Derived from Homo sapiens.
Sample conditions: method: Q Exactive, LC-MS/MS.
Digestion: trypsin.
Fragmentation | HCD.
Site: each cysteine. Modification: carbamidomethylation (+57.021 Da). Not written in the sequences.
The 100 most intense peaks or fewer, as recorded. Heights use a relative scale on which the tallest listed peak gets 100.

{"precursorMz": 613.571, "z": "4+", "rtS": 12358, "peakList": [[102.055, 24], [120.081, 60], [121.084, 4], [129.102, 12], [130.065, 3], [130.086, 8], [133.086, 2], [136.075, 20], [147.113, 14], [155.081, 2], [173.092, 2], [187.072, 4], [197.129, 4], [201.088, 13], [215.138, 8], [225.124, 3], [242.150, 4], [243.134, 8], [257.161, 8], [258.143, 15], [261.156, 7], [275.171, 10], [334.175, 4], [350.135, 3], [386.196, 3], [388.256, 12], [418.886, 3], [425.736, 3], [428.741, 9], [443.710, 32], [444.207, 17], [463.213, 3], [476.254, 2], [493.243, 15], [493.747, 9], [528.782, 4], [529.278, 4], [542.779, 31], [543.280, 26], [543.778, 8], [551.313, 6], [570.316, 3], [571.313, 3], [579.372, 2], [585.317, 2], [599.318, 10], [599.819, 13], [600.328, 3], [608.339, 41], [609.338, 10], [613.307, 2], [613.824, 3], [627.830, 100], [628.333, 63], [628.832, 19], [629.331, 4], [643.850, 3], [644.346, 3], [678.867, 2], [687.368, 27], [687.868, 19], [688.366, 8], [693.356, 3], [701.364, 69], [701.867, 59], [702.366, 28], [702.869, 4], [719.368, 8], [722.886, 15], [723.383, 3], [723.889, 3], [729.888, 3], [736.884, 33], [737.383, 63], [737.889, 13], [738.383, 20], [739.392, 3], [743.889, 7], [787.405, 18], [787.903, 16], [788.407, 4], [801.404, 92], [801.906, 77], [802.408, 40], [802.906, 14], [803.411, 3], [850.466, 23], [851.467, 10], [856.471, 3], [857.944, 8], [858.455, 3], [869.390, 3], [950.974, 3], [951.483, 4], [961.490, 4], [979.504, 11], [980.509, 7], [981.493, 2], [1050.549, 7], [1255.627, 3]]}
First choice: DRQGRASDVVLGFAELEGYLQK (almost certain, 99%)
PTMs: none; Monoisotopic mass: 2450.2554 Da; Matched intensity: 84%; Species: Homo sapiens; Order not shown by the fragments: D1-S7
Fragment assignments: 147.11 [y1 +K], 275.17 [y2 +Q], 388.26 [y3 +L], 551.31 [y4 +Y], 608.34 [y5 +G], 737.38 [y6 +E], 850.47 [y7 +L], 425.74 [y7(2+)], 979.50 [y8 +E], 1050.55 [y9 +A], 386.20 [b7(2+)], 443.71 [b8(2+) +D], 493.24 [b9(2+) +V], 542.78 [b10(2+) +V], 599.32 [b11(2+) +L], 627.83 [b12(2+) +G], 418.89 [b12(3+)], 701.36 [b13(2+) +F], 736.88 [b14(2+) +A], 801.40 [b15(2+) +E], 857.94 [b16(2+) +L], 950.97 [b18(2+) +EG], 129.10 [y1-H2O], 130.09 [y1-NH3], 257.16 [y2-H2O], 258.14 [y2-NH3], 719.37 [y6-H2O], 961.49 [y8-H2O], 869.39 [b8-NH3], 173.09 [int. AE-CO], 187.07 [int. EG], 201.09 [int. AE], 215.14 [int. EL-CO], 225.12 [int. EL-H2O], 242.15 [int. LQ], 243.13 [int. EL], 334.18 [int. GYL], 350.14 [int. EGY], 102.06 [E immonium], 120.08 [F immonium], 136.08 [Y immonium], 121.08 [F immonium+i], 493.75 [b9(2+)+i], 543.28 [b10(2+)+i], 543.78 [b10(2+)+2i], 599.82 [b11(2+)+i], 609.34 [y5+i], 628.33 [b12(2+)+i], 628.83 [b12(2+)+2i], 629.33 [b12(2+)+3i], 701.87 [b13(2+)+i], 702.37 [b13(2+)+2i], 702.87 [b13(2+)+3i], 738.38 [y6+i], 739.39 [y6+2i], 801.91 [b15(2+)+i], 802.41 [b15(2+)+2i], 802.91 [b15(2+)+3i], 851.47 [y7+i], 951.48 [b18(2+)+i], 980.51 [y8+i]